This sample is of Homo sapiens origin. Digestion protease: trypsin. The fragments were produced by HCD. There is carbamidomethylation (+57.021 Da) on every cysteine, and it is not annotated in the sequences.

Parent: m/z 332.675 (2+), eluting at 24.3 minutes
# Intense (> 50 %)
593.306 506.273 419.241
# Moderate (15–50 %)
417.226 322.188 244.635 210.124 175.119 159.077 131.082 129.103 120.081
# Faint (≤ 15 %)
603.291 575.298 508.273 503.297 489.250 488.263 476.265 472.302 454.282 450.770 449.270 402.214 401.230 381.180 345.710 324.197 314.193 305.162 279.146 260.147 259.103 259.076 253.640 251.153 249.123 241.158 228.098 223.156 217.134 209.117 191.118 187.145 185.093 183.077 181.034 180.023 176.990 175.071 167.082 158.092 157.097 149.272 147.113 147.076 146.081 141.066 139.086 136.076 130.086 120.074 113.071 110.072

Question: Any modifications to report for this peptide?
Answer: No modification to report.

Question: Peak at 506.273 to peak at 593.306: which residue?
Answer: The step is 87.033; serine (S) has residue mass 87.032 and matches it.

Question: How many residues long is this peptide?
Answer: It contains 6 residues.

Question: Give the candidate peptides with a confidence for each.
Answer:
* ASSPFR: 99%

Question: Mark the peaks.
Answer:
| m/z | ion |
|---|---|
| 419.241 | y3 |
| 506.273 | y4 |
| 593.306 | y5 |
| 322.188 | y2 |
| 175.119 | y1 |
| 120.081 | immonium F |
| 244.635 | y4-18(2+) |
| 131.082 | a2 |
| 159.077 | b2 |
| 228.098 | b3-18 |
| 253.640 | y4(2+) |
| 489.250 | y4-17 |
| 402.214 | y3-17 |
| 141.066 | b2-18 |
| 185.093 | internal SP |
| 488.263 | y4-18 |
| 305.162 | y2-17 |
| 401.230 | y3-18 |
| 167.082 | internal SP-18 |
| 175.071 | internal SS |
| 575.298 | y5-18 |
| 157.097 | internal SP-28 |
| 147.076 | internal SS-28 |
| 158.092 | y1-17 |

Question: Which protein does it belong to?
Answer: Nucleolar and coiled-body phosphoprotein 1 (NOLC1, Q14978), residues 621 to 626.

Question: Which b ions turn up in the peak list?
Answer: b2.

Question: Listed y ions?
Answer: y1, y2, y3, y4 and y5.

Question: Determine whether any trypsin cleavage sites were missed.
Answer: No, none.